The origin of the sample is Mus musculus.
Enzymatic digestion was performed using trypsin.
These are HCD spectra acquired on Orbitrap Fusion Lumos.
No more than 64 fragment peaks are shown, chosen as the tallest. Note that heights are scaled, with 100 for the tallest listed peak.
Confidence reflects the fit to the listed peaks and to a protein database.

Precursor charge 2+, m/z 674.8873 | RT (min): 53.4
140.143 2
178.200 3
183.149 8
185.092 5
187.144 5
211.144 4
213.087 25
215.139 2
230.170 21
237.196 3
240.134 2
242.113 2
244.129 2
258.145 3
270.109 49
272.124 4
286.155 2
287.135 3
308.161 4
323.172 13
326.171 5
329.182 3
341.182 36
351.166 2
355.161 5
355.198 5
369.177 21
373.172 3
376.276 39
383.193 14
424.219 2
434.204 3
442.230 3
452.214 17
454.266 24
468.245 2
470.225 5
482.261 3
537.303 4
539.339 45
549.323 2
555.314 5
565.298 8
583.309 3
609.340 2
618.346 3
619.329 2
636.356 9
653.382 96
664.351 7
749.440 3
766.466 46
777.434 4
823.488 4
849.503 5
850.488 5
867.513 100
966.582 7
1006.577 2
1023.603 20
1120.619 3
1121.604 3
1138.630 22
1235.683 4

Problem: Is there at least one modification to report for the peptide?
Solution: Yes, list a TMT 6/10/11-plex tag on K10.

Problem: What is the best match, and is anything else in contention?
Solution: LPDGVTINYK(+229.16) [high]

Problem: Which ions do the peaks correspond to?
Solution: y1 (376.276); y2 (539.339); y3 (653.382); y4 (766.466); y5 (867.513); y6 (966.582); y7 (1023.603); y8 (1138.630); y9 (1235.683); y9^2 (618.346); b2 (211.144); b3 (326.171); b4 (383.193); b5 (482.261); b6 (583.309); y3-NH3 (636.356); y4-NH3 (749.440); y5-H2O (849.503); y5-NH3 (850.488); y7-NH3 (1006.577); y8-H2O (1120.619); y8-NH3 (1121.604); y9-H2O^2 (609.340); b3-H2O (308.161); b6-H2O (565.298); a2 (183.149); a4 (355.198); a5 (454.266); a6 (555.314); int. PD-CO (185.092); int. TI-CO (187.144); int. PD (213.087); int. TI (215.139); int. GVT-H2O (240.134); int. GVT (258.145); int. PDG (270.109); int. DGV (272.124); int. TIN (329.182); int. PDGV (369.177); int. DGVT (373.172); int. PDGVT (470.225); whole tag (230.170)

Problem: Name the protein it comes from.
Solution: Integrin beta-1 (Itgb1, P09055), residues 389 to 398.

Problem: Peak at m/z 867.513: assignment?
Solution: At m/z 867.513 the ion is y5, which denotes the last 5 residues (TINYK), charge 1+.